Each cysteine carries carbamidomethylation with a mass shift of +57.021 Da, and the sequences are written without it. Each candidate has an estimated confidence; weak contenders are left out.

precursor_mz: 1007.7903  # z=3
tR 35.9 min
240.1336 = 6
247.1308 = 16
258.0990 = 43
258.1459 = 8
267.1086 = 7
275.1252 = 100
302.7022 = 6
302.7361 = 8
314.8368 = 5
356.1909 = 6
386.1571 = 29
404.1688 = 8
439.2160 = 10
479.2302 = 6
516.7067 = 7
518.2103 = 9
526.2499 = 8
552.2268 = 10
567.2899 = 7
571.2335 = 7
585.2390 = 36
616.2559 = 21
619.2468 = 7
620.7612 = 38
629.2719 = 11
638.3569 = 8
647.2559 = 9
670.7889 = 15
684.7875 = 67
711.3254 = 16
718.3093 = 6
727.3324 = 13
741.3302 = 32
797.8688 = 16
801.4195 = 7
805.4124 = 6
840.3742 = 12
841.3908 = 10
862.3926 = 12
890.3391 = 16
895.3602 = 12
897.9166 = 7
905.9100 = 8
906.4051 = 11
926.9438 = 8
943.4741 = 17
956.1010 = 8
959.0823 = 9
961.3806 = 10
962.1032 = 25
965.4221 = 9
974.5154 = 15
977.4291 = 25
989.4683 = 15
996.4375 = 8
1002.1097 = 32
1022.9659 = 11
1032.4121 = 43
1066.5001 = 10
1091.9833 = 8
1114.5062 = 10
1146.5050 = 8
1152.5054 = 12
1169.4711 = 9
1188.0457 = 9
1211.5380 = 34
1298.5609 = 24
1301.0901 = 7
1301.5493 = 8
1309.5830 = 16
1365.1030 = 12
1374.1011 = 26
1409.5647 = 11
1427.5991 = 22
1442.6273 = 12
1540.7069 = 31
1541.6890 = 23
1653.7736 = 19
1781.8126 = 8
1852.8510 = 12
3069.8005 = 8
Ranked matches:
- HHENEAGDAAHAQIIESPHHENASYEK, probability 99%
Molecular formula: C127H185N41O46; Mass error: +3.1 ppm; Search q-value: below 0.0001; Protein match: KH domain-containing protein akap-1 (akap-1, Q09285); Organism: Caenorhabditis elegans
Fragment ions: {"a2": 247.1308, "y2-18": 258.1459, "int HE": 267.1086, "b2": 275.1252, "b3-18": 386.1571, "b3": 404.1688, "y3": 439.2160, "b10(2+)": 516.7067, "b4": 518.2103, "y4": 526.2499, "b11(2+)": 585.2390, "b12(2+)": 620.7612, "b5": 647.2559, "b13(2+)": 684.7875, "y6": 711.3254, "b14(2+)": 741.3302, "b15(2+)": 797.8688, "y7": 840.3742, "b16(2+)": 862.3926, "b8": 890.3391, "b17(2+)": 905.9100, "b17(2+) 13C": 906.4051, "y16(2+)": 926.9438, "b9": 961.3806, "y26(3+)": 962.1032, "y8": 977.4291, "p-17(3+)": 1002.1097, "b19(2+)": 1022.9659, "b10": 1032.4121, "y19(2+)": 1066.5001, "y9": 1114.5062, "b11": 1169.4711, "y22(2+)": 1188.0457, "y10": 1211.5380, "y11": 1298.5609, "y24-17(2+)": 1301.0901, "y24(2+)": 1309.5830, "b25-17(2+)": 1365.1030, "y25(2+)": 1374.1011, "y12": 1427.5991, "y26(2+)": 1442.6273, "y13": 1540.7069, "y14": 1653.7736, "y15": 1781.8126, "y16": 1852.8510}

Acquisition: The study's record names Caenorhabditis elegans and Homo sapiens. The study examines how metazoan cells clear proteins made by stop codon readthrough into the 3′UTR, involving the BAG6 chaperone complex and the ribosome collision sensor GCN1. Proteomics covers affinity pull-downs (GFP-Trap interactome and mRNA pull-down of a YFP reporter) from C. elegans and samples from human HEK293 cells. Protein cleavage by trypsin. Fragmentation was carried out by HCD, with Q Exactive HF as the instrument.